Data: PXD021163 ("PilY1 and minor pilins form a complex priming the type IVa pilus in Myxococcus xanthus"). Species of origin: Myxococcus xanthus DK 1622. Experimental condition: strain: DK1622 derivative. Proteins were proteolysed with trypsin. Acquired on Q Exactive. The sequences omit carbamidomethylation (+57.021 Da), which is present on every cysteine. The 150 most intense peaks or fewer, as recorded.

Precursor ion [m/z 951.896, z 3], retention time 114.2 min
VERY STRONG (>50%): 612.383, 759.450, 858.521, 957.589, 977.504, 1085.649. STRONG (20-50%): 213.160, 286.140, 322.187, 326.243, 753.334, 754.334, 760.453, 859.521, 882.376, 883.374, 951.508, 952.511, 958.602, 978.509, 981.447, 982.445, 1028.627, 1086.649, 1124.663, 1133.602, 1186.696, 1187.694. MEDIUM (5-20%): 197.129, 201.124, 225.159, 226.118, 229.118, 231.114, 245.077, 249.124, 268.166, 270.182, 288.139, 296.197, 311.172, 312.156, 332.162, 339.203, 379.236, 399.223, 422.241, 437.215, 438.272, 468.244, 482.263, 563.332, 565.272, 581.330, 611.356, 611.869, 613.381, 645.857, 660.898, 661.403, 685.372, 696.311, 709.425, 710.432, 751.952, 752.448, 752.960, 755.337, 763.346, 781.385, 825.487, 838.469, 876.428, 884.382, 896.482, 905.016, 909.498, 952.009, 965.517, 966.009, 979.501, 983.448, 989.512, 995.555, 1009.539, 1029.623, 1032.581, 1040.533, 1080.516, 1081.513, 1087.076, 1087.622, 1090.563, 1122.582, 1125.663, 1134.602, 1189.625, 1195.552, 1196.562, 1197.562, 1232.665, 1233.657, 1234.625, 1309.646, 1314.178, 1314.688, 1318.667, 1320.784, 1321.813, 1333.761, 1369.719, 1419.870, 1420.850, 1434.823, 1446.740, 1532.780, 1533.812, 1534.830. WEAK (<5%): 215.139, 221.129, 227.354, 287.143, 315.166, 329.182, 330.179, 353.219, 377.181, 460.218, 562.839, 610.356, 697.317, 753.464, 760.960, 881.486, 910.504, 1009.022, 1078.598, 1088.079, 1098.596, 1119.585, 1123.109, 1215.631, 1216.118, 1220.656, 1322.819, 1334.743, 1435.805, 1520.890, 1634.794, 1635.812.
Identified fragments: 858.521 is y7, 759.450 is y6, 612.383 is y5, 1085.649 is y10, 957.589 is y8, 213.160 is b2, 1186.696 is y11, 859.521 is y7 M+1, 326.243 is b3, 1086.649 is y10 M+1, 760.453 is y6 M+1, 1187.694 is y11 M+1, 1124.663 is b10, 1028.627 is y9, 1419.870 is b13, 197.129 is int. PV, 270.182 is int. AVV, 660.898 is b12(2+), 1125.663 is b10 M+1, 1333.761 is y12, 1320.784 is b12, 751.952 is b14-H2O(2+), 611.356 is b11(2+), 1434.823 is y13, 752.448 is b14-H2O(2+) M+1, 249.124 is int. TF, 1029.623 is y9 M+1, 613.381 is y5 M+1, 311.172 is int. NTL-H2O, 201.124 is int. VT, 296.197 is int. PVV, 661.403 is b12(2+) M+1, 438.272 is int. PIIN, 905.016 is b17-NH3(2+), 825.487 is b15-H2O(2+), 231.114 is int. TF-H2O, 221.129 is int. TF-CO, 329.182 is int. NTL, 1520.890 is b14, 215.139 is int. TL, 562.839 is b10(2+), 315.166 is int. VNT, 377.181 is int. FTGA
Candidate: VLIVNTLKNEPVVTFTGAVVFPIINR
Est. probability: 0.99
Mods: none
Elemental formula: C134H221N33O35
Calculated monoisotopic mass: 2852.6528 Da
Bond coverage: 14 of 25
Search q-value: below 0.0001
Protein match: Inner membrane protein YqiK (MXAN_3571, Q1D6G2)
Protein positions: 38-63
Residues the ladder does not order: V1-L2, V4-E10, P22-R26